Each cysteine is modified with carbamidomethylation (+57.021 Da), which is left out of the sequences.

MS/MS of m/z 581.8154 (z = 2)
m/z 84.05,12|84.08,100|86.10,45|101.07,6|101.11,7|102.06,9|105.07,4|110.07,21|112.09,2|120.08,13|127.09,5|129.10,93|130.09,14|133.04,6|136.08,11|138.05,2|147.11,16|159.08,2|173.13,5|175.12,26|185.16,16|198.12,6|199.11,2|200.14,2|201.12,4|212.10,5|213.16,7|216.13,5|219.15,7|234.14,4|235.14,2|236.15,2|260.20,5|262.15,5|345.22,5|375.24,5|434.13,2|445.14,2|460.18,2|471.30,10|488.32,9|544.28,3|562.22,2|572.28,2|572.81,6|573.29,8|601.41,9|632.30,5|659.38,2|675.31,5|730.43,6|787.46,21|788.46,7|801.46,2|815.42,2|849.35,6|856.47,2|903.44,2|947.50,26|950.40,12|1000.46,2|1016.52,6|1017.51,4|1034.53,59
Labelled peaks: y1 +R at 175.12, y2 +S at 262.15, y3 +L at 375.24, y4 +L at 488.32, y5 +I at 601.41, y6 +E at 730.43, y7 +G at 787.46, y8 +C at 947.50, y9 +S at 1034.53, b2 +KS at 216.13, b5 +CGE at 562.22, b6 +I at 675.31, y9-H2O at 1016.52, y9-NH3 at 1017.51, b2-H2O at 198.12, b2-NH3 at 199.11, a1 at 101.11, prec-H2O 2+ at 572.81, prec-NH3 2+ at 573.29, SCGE internal at 434.13, CGEI internal at 460.18, imm. E-H2O at 84.05, imm. K-NH3 at 84.08, imm. L/I at 86.10, imm. E at 102.06, imm. R-NH3 at 112.09, imm. C(cam) at 133.04
Best candidate: KSCGEILLSR
Probability correct: 99%
PTMs: only the fixed ones
Molecular formula: C48H87N15O16S
Calculated mass: 1161.6176 Da
Precursor mass error: -1.2 ppm
Backbone bonds with an ion: 9 of 9
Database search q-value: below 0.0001
Source protein: Septin (DPMN_013762, A0A9D4N610)
Residues: 51-60
Observed mass: 1161.616 Da
Residues the ladder does not order: none

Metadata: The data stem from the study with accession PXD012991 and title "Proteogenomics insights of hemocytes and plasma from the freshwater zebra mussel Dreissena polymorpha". The biological material was derived from Dreissena polymorpha. Digestion was done with trypsin. The spectra were recorded on Q Exactive.